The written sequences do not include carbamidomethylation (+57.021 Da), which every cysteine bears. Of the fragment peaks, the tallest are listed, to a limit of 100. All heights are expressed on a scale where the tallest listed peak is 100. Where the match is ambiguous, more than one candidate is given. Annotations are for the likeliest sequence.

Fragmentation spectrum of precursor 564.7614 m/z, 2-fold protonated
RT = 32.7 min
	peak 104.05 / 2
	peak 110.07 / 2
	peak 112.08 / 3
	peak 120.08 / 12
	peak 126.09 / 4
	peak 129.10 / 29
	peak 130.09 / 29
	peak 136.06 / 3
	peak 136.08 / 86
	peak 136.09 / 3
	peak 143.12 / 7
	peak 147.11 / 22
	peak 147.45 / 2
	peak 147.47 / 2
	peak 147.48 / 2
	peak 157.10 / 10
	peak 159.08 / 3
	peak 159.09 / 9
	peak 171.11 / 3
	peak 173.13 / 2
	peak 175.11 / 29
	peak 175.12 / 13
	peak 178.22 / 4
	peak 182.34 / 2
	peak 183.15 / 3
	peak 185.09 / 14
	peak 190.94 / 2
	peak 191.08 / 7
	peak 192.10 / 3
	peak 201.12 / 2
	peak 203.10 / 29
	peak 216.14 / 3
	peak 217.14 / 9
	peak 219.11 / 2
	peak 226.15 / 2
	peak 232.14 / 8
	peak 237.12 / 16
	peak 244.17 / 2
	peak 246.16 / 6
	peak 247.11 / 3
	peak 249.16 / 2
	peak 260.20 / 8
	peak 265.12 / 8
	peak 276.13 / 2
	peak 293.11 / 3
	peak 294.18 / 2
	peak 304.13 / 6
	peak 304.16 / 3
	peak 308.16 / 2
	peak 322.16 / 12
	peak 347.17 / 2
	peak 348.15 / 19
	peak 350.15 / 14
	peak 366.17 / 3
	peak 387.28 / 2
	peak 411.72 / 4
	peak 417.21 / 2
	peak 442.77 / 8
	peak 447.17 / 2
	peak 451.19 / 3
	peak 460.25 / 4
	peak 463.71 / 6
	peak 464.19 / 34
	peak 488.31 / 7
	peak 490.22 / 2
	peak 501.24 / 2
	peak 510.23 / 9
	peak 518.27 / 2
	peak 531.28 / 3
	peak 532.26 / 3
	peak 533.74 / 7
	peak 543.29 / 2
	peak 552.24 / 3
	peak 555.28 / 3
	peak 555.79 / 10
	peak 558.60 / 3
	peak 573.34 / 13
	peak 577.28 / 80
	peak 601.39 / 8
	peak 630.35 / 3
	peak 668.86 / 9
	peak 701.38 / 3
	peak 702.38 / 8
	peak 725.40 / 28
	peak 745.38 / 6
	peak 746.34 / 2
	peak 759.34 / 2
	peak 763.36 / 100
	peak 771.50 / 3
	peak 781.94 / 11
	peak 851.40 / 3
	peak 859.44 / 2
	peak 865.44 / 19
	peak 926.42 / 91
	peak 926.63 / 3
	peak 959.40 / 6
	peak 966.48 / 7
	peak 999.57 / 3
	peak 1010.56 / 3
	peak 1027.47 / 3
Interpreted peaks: 175.12 -> y1 | 304.16 -> y2 | 464.19 -> y3 | 577.28 -> y4 | 763.36 -> y5 | 926.42 -> y6 | 463.71 -> y6(2+) | 1027.47 -> y7 | 203.10 -> b2 | 366.17 -> b3 | 552.24 -> b4 | 185.09 -> b2-18 | 348.15 -> b3-18 | 175.11 -> a2 | 237.12 -> TY-28 internal | 247.11 -> TY-18 internal | 265.12 -> TY internal | 322.16 -> YW-28 internal | 350.15 -> YW internal | 451.19 -> TYW internal | 136.08 -> imm Y | 159.09 -> imm W
Top hit: TTYWICER
Confidence: 99%
PTMs: only the fixed ones
Error: +1.1 ppm
Bonds covered: 7 of 7
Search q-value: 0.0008
Precursor neutral mass: 1127.508 Da

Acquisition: Recorded for this sample: run type: standard; material: synthetic tryptic peptide pool. Instrument: Orbitrap Fusion ETD; fragmentation: HCD. Origin: chemical peptide synthesis.